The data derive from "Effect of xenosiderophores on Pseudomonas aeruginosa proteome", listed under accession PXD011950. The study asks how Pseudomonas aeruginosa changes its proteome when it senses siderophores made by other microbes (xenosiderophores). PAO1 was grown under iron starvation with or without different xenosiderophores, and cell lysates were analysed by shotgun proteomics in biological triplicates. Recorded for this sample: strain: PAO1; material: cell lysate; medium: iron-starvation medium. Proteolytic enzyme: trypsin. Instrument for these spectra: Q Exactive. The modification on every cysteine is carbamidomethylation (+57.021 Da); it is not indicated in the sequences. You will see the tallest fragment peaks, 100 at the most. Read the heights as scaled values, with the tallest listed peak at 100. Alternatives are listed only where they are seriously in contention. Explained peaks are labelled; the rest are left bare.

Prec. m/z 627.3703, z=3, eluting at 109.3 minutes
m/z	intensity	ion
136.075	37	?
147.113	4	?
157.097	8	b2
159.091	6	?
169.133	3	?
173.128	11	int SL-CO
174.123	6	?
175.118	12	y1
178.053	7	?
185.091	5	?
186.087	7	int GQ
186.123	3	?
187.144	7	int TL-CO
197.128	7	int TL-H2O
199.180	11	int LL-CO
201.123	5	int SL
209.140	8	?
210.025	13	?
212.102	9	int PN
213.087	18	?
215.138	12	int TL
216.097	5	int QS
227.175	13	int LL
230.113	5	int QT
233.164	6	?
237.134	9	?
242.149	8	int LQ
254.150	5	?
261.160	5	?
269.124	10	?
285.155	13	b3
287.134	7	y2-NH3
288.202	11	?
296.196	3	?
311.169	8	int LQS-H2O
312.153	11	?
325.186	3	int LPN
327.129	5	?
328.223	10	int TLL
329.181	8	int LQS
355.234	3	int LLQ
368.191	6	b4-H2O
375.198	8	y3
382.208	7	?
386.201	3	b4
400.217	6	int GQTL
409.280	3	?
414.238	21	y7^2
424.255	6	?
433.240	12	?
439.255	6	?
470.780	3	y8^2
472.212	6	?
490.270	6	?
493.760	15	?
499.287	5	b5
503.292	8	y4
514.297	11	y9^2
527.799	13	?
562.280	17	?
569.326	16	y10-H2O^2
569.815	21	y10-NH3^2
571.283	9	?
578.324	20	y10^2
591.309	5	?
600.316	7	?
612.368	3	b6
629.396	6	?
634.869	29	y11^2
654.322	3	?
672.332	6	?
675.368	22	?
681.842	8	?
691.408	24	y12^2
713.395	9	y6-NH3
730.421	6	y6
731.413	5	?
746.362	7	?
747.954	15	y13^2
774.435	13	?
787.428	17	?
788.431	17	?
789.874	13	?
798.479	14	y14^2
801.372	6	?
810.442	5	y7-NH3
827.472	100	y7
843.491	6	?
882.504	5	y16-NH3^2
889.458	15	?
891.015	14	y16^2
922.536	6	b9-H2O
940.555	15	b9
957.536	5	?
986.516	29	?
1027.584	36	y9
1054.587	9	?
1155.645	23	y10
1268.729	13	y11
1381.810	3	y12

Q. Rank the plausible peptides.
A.
1. VGQTLLLQSLPNLKAER (99%)